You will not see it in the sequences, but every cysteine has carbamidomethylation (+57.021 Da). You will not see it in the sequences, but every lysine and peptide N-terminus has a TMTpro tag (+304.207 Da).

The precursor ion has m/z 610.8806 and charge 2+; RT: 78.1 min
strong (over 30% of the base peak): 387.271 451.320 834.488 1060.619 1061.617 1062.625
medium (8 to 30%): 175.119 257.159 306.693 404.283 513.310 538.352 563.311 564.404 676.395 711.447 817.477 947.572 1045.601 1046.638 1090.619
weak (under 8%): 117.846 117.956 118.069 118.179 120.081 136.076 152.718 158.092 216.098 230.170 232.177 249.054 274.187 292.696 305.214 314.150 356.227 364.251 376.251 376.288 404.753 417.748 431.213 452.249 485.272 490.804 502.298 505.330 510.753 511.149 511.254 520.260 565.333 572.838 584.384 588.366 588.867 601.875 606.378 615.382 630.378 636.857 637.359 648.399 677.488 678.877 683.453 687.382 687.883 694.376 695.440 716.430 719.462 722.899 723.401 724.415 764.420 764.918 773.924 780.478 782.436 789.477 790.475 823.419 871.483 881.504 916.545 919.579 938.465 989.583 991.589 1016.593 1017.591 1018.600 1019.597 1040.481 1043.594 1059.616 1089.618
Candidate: VTVTELVR (confidence 0.40); alternatively VTTVEVLR (confidence 0.20); alternatively VTVTEVLR (confidence 0.10); alternatively another sequence or form (confidence 0.30)
Measured neutral mass: 1219.747 Da
Peaks accounted for under the best match:
175.12: y1
274.19: y2
387.27: y3
716.43: y6
817.48: y7
404.28: b1
505.33: b2
834.49: b5
947.57: b6
1046.64: b7
158.09: y1-17
257.16: y2-17
376.29: a1
919.58: a6
601.88: precursor-18^2
431.21: int(TVTE)
305.21: intact tag

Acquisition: This sample is of Homo sapiens origin. Experimental condition: strain: GSC456; material: glioblastoma stem cells; health: glioblastoma; fraction: 04. The proteins underwent trypsin digestion. Measured on Orbitrap Fusion Lumos (HCD).